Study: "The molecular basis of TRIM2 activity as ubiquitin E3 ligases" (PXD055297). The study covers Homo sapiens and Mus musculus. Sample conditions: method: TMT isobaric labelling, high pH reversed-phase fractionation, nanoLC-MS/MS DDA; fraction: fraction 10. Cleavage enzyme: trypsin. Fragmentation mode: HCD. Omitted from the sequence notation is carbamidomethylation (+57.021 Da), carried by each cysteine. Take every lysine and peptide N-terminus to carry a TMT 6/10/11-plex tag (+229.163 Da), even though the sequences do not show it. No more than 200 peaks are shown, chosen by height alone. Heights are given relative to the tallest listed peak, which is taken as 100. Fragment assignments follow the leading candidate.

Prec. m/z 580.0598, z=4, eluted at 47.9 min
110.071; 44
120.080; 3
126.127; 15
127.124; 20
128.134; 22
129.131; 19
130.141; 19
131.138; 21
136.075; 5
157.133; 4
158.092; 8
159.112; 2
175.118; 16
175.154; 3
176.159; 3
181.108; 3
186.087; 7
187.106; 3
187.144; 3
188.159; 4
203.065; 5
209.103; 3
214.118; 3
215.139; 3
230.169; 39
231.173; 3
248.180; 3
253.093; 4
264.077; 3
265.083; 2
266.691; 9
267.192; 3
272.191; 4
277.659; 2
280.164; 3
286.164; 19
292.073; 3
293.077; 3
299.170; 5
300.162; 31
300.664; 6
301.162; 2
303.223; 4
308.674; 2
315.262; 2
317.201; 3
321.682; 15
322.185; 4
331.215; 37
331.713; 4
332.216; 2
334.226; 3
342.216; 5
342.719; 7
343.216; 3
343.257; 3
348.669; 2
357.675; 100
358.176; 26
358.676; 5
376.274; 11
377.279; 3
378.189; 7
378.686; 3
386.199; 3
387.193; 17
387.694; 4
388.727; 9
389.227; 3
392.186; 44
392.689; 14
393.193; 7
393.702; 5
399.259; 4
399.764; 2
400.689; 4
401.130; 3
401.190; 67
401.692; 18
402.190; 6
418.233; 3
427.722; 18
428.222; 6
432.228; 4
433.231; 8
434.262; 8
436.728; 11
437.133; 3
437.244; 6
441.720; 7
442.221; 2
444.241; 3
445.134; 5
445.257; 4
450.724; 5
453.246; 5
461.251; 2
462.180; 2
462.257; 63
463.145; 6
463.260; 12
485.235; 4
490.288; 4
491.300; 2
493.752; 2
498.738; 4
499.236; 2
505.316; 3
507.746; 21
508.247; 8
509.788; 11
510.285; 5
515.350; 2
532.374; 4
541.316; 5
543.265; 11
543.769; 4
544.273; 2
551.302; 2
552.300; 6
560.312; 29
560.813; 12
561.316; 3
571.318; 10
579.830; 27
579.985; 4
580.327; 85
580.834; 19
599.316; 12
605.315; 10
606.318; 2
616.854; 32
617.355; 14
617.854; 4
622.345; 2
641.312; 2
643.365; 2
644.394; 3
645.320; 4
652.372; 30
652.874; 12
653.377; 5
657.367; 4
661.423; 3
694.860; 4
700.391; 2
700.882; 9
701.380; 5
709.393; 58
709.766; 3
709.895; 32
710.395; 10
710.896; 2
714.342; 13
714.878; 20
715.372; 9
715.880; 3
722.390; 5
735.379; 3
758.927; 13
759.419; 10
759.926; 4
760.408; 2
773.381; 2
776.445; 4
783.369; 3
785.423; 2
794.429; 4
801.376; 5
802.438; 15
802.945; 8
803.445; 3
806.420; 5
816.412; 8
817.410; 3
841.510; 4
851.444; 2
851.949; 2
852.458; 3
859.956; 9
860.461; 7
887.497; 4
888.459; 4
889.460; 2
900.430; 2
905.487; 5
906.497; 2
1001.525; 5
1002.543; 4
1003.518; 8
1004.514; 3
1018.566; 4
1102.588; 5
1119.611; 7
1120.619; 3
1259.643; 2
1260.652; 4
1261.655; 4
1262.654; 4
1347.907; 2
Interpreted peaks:
y1	175.118
y2	532.374
y2(2+)	266.691
y3	661.423
y4	776.445
y4(2+)	388.727
y5	905.487
y5(2+)	453.246
y6	1018.566
y6(2+)	509.788
y7	1119.611
y7(2+)	560.312
y8(2+)	616.854
y9(2+)	652.372
y10(2+)	709.393
y11(2+)	758.927
y12(2+)	802.438
y13(2+)	859.956
b1	331.215
b2	462.257
b3	599.316
b3(2+)	300.162
b4	714.342
b4(2+)	357.675
b5	801.376
b5(2+)	401.190
b6(2+)	450.724
b7(2+)	507.746
b8(2+)	543.265
y1-NH3	158.092
y2-NH3	515.350
y3-NH3	644.394
y4-NH3	759.419
y5-NH3	888.459
y7-NH3	1102.588
y7-H2O(2+)	551.302
y9-H2O(2+)	643.365
y10-H2O(2+)	700.391
y10-NH3(2+)	700.882
y13-NH3(2+)	851.444
b4-H2O(2+)	348.669
b5-H2O	783.369
b5-H2O(2+)	392.186
b6-H2O(2+)	441.720
b7-H2O(2+)	498.738
a1	303.223
a2	434.262
a3	571.318
a5	773.381
SV-CO internal	159.112
NA internal	186.087
SV internal	187.106
LT-CO internal	187.144
DS internal	203.065
VN internal	214.118
LT internal	215.139
HD internal	253.093
NAL internal	299.170
ALTL internal	399.259
immonium H	110.071
cleaved tag	230.169
reporter ion	126.127
reporter ion	127.124
reporter ion	128.134
reporter ion	129.131
reporter ion	130.141
reporter ion	131.138
cleaved tag 13C	231.173
y2(2+) 13C	267.192
b3(2+) 13C	300.664
b1 13C	332.216
b4(2+) 13C	358.176
b4(2+) 13C2	358.676
y4(2+) 13C	389.227
b5-H2O(2+) 13C	392.689
b5-H2O(2+) 13C2	393.193
b5(2+) 13C	401.692
b5(2+) 13C2	402.190
b6-H2O(2+) 13C	442.221
b2 13C	463.260
b7-H2O(2+) 13C	499.236
b7(2+) 13C	508.247
y6(2+) 13C	510.285
b8(2+) 13C	543.769
b8(2+) 13C2	544.273
y7(2+) 13C	560.813
y7(2+) 13C2	561.316
y8(2+) 13C	617.355
y8(2+) 13C2	617.854
y9(2+) 13C	652.874
y9(2+) 13C2	653.377
y10-NH3(2+) 13C	701.380
y10(2+) 13C	709.895
y10(2+) 13C2	710.395
y10(2+) 13C3	710.896
y12(2+) 13C	802.945
y12(2+) 13C2	803.445
y13-NH3(2+) 13C	851.949
y13-NH3(2+) 13C2	852.458
y13(2+) 13C	860.461
y5-NH3 13C	889.460
y5 13C	906.497
y7 13C	1120.619
Suggested sequence: TMHDSVNALTLEDEKR [0.99]
Calculated monoisotopic mass: 2316.2149 Da